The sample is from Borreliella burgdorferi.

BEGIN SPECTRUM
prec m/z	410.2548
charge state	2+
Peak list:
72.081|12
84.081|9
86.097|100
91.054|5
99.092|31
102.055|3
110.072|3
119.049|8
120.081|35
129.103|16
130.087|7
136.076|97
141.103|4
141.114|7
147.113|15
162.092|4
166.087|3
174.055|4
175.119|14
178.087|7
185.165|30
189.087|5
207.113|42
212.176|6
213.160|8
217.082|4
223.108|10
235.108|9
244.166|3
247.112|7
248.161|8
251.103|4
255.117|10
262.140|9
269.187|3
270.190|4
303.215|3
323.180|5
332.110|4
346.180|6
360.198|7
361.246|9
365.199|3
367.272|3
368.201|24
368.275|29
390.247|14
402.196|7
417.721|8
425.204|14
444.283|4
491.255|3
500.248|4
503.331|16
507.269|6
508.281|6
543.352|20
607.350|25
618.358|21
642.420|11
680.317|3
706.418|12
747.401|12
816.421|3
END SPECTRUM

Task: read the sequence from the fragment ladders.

Precursor: m/z 410.2548; charge: 2+; neutral mass: 818.495 Da.

y ions, from the C-terminus, starting at water plus a proton (19.018):
y1 147.113: +128.095 = K
y2 248.161: +101.048 = T
y3 361.246: +113.085 = L/I
y4 508.281: +147.035 = M(+15.99)
y5 607.350: +99.069 = V
y6 706.418: +99.068 = V
What remains between the final y ion and the whole peptide (MH+)? 113.08 = L/I

Match = IVVM(ox)LTK, mass (calc.) = 818.494 Da. The mass differences alone cannot distinguish L from I.

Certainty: 99%
Annotated peaks: y1 at 147.11; y2 at 248.16; y3 at 361.25; y4 at 508.28; y5 at 607.35; y6 at 706.42; b2 at 213.16; y1-H2O at 129.10; y1-NH3 at 130.09; y4-CH4SO at 444.28; y4-NH3 at 491.26; y5-CH4SO at 543.35; y6-CH4SO at 642.42; a2 at 185.17; internal-VVM(ox) at 346.18; internal-VM(ox)L at 360.20; immonium V at 72.08; immonium K-NH3 at 84.08; immonium L/I at 86.10